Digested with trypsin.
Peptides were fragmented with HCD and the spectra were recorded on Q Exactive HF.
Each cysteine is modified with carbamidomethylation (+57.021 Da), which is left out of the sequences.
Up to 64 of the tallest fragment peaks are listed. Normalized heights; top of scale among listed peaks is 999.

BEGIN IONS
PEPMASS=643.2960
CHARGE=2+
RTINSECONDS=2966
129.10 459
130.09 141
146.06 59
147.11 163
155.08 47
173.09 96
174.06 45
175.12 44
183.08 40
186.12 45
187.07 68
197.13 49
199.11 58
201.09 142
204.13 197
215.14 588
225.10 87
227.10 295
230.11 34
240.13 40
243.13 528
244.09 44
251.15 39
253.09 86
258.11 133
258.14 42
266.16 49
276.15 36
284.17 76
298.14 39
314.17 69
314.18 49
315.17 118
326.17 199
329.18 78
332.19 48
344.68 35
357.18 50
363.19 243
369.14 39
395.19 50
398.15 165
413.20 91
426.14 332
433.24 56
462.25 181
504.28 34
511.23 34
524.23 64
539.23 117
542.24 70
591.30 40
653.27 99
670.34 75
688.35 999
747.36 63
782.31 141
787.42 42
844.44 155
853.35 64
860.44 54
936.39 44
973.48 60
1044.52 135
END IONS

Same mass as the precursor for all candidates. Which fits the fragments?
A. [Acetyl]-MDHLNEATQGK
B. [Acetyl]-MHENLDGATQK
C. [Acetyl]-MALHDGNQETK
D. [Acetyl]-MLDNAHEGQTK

A
Count of matched b and y ions: 13 for A, 4 for B, 2 for C and 4 for D.

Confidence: very high
Marked peaks: y1-H2O at 129.10 | b3 at 426.14 | y2 at 204.13 | a3 at 398.15 | y1 at 147.11 | b6 at 782.31 | y1-NH3 at 130.09 | y3-NH3 at 315.17 | b4 at 539.23 | b5 at 653.27 | b7 at 853.35 | y7 at 747.36 | a1 at 146.06 | y4 at 433.24 | y8 at 860.44 | LNE internal at 357.18 | y3-H2O at 314.18 | y3 at 332.19 | b1 at 174.06 | y2-H2O at 186.12 | b8-H2O at 936.39 | a4 at 511.23 | y5 at 504.28
Probably co-isolated: LEAEGVPEVSEK/2 at m/z 643.83, with b2 at 243.13 | y2 at 276.15 | b3 at 314.17 | y3 at 363.19 | y4 at 462.25 | y5 at 591.30 | y6 at 688.35 | y7 at 787.42 | y8 at 844.44 | y9 at 973.48 | y10 at 1044.52